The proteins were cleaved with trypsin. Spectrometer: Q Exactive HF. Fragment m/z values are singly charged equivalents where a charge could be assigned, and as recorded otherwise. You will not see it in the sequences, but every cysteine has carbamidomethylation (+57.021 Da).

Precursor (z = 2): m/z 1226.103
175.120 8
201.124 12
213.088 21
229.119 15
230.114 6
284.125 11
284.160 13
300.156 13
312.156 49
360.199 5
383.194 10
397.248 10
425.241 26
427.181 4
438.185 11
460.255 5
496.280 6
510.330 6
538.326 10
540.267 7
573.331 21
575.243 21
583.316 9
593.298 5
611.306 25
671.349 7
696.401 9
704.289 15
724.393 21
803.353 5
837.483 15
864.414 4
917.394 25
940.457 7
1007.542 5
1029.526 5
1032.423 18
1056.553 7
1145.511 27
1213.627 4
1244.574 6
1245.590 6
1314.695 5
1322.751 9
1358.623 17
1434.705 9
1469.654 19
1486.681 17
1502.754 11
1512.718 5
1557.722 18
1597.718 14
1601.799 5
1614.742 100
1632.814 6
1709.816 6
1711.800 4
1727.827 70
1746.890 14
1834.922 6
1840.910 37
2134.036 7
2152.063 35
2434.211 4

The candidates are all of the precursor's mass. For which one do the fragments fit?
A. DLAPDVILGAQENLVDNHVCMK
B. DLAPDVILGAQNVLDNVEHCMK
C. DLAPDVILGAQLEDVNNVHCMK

B, DLAPDVILGAQNVLDNVEHCMK. Count the b and y ions that match: 14 for A, 21 for B and 15 for C.

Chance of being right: 0.99
Fragment ions: y_3 at 438.185; y_4 at 575.243; y_5 at 704.289; y_6 at 803.353; y_7 at 917.394; y_8 at 1032.423; y_9 at 1145.511; y_10 at 1244.574; y_11 at 1358.623; y_12 at 1486.681; y_13 at 1557.722; y_14 at 1614.742; y_15 at 1727.827; y_15^2+ at 864.414; y_16 at 1840.910; y_19 at 2152.063; b_2 at 229.119; b_3 at 300.156; b_6 at 611.306; b_7 at 724.393; b_8 at 837.483; y_12-17 at 1469.654; y_14-17 at 1597.718; y_15-18 at 1709.816; y_19-18 at 2134.036; b_6-18 at 593.298; a_2 at 201.124; int(PD) at 213.088; int(APD) at 284.125; int(PDV) at 312.156; int(APDV) at 383.194; int(PDVI) at 425.241; int(PDVIL) at 538.326